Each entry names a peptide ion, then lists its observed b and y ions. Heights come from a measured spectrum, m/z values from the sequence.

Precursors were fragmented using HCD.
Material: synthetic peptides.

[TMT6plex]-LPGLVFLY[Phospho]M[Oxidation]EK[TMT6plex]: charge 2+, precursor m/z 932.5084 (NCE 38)
<pre>
343.254 : 100 (b1)
376.276 : 24 (y1)
440.307 : 3 (b2)
497.328 : 9 (b3)
505.318 : 9 (y2)
610.413 : 19 (b4)
652.354 : 3 (y3)
709.481 : 18 (b5)
761.385 : 2 (y10^2)
856.549 : 9 (b6)
895.383 : 4 (y4)
969.633 : 6 (b7)
1008.467 : 3 (y5)
1155.536 : 5 (y6)
1212.663 : 2 (b8)
1254.604 : 2 (y7)
1521.763 : 5 (y10)
</pre>

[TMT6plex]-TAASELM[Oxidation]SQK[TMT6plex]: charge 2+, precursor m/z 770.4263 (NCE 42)
<pre>
331.218 : 93 (b1)
376.276 : 90 (y1)
402.255 : 93 (b2)
473.292 : 68 (b3)
504.334 : 56 (y2)
560.324 : 48 (b4)
591.366 : 57 (y3)
689.367 : 100 (b5)
802.451 : 45 (b6)
</pre>

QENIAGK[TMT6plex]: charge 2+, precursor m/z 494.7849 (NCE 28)
<pre>
258.108 : 14 (b2)
372.151 : 12 (b3)
376.276 : 28 (y1)
433.297 : 58 (y2)
485.235 : 5 (b4)
504.334 : 100 (y3)
617.418 : 14 (y4)
731.461 : 24 (y5)
860.504 : 2 (y6)
</pre>

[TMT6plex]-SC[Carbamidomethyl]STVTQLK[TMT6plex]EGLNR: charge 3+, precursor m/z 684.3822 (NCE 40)
<pre>
175.119 : 100 (y1)
317.202 : 33 (b1)
402.246 : 7 (y3)
459.267 : 84 (y4)
473.288 : 4 (y6^2)
477.233 : 31 (b2)
529.830 : 10 (y7^2)
564.265 : 36 (b3)
588.310 : 26 (y5)
593.859 : 9 (y8^2)
644.383 : 12 (y9^2)
665.313 : 91 (b4)
693.917 : 7 (y10^2)
732.418 : 22 (b9^2)
744.441 : 8 (y11^2)
764.381 : 52 (b5)
787.957 : 10 (y12^2)
796.940 : 20 (b10^2)
825.450 : 21 (b11^2)
865.429 : 26 (b6)
867.972 : 22 (y13^2)
881.992 : 9 (b12^2)
939.014 : 43 (b13^2)
945.568 : 19 (y6)
993.487 : 32 (b7)
1058.652 : 17 (y7)
1106.571 : 22 (b8)
1186.711 : 10 (y8)
1287.758 : 30 (y9)
1386.827 : 10 (y10)
1487.874 : 5 (y11)
1574.906 : 5 (y12)
</pre>

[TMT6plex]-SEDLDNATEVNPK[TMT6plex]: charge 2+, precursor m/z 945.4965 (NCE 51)
<pre>
317.202 : 33 (b1)
376.276 : 25 (y1)
446.245 : 28 (b2)
473.328 : 31 (y2)
561.272 : 100 (b3)
587.371 : 2 (y3)
674.356 : 11 (b4)
789.383 : 40 (b5)
903.426 : 13 (b6)
974.463 : 3 (b7)
</pre>

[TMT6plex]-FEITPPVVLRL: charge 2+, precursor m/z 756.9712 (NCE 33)
<pre>
288.203 : 9 (y2)
377.239 : 61 (b1)
397.268 : 2 (y7^2)
401.287 : 5 (y3)
500.355 : 5 (y4)
506.281 : 91 (b2)
619.365 : 53 (b3)
691.424 : 67 (b10^2)
696.477 : 5 (y6)
720.413 : 100 (b4)
793.529 : 71 (y7)
894.577 : 36 (y8)
1007.661 : 31 (y9)
1013.587 : 18 (b7)
1112.655 : 12 (b8)
1136.704 : 25 (y10)
1225.739 : 3 (b9)
</pre>

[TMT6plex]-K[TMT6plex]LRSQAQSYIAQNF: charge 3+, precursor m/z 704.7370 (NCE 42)
<pre>
166.086 : 25 (y1)
280.129 : 12 (y2)
294.218 : 3 (b1^2)
350.760 : 1 (b2^2)
428.810 : 6 (b3^2)
472.326 : 4 (b4^2)
536.356 : 9 (b5^2)
571.874 : 17 (b6^2)
587.428 : 7 (b1)
635.903 : 57 (b7^2)
679.419 : 100 (b8^2)
700.512 : 2 (b2)
760.951 : 58 (b9^2)
817.493 : 12 (b10^2)
853.012 : 4 (b11^2)
1142.741 : 2 (b6)
1357.832 : 3 (b8)
1520.895 : 2 (b9)
</pre>

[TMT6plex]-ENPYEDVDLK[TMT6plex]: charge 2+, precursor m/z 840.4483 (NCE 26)
<pre>
359.213 : 32 (b1)
376.276 : 24 (y1)
473.256 : 55 (b2)
489.360 : 100 (y2)
570.308 : 4 (b3)
604.387 : 14 (y3)
661.346 : 5 (y9^2)
703.455 : 38 (y4)
733.372 : 8 (b4)
818.482 : 19 (y5)
862.414 : 16 (b5)
947.525 : 10 (y6)
977.441 : 42 (b6)
1076.510 : 9 (b7)
1110.588 : 5 (y7)
1191.537 : 68 (b8)
1207.641 : 38 (y8)
1304.621 : 12 (b9)
1321.684 : 17 (y9)
</pre>

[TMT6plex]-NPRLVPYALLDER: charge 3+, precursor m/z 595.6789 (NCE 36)
<pre>
175.119 : 33 (y1)
299.187 : 9 (b3^2)
304.162 : 100 (y2)
344.213 : 10 (b1)
355.729 : 4 (b4^2)
405.263 : 6 (b5^2)
419.188 : 3 (y3)
453.790 : 4 (b6^2)
488.759 : 3 (y8^2)
532.273 : 3 (y4)
535.321 : 9 (b7^2)
570.840 : 23 (b8^2)
627.382 : 24 (b9^2)
645.357 : 4 (y5)
683.924 : 10 (b10^2)
716.394 : 8 (y6)
721.412 : 5 (y12^2)
741.438 : 99 (b11^2)
805.959 : 5 (b12^2)
809.519 : 4 (b5)
879.457 : 5 (y7)
976.510 : 23 (y8)
1075.578 : 4 (y9)
1140.673 : 8 (b8)
1188.662 : 3 (y10)
1253.757 : 3 (b9)
</pre>